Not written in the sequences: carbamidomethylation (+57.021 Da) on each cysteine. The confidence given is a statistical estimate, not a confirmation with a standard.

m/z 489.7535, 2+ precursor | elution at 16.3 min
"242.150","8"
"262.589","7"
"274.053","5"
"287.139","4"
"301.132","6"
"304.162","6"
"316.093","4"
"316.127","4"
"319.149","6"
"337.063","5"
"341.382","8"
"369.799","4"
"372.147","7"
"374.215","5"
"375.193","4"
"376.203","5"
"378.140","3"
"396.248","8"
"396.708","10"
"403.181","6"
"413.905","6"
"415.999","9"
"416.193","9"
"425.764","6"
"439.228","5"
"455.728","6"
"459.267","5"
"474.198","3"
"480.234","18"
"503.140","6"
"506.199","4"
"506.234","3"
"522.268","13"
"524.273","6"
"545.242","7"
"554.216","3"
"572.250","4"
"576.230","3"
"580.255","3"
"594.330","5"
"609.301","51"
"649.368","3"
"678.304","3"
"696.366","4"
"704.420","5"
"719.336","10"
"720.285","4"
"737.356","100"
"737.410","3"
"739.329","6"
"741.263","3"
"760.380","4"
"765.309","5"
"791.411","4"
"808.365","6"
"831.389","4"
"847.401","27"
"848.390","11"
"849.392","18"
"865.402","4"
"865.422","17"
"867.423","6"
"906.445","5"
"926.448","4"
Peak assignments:
242.150,b2
287.139,y2-NH3
304.162,y2
439.228,b4-H2O
522.268,y4
609.301,y5
737.356,y6
847.401,y7-H2O
848.390,y7-NH3
865.422,y7
Sequence: LQQSFAER
Posterior probability: 99%
Runners-up: none close
PTMs: none; Theoretical neutral mass: 977.4930 Da; Error: -0.6 ppm; Intensity explained: 44%; Cleavages seen: 5 of 7; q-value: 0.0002; Taxon: Caulobacter vibrioides; Neutral mass: 977.492 Da

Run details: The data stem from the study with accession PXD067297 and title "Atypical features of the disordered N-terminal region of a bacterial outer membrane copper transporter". The biological material was derived from Caulobacter vibrioides NA1000. Conditions of this sample: strain: NA1000; medium: PYE. The proteins were cleaved with trypsin. The instrument was timsTOF Pro.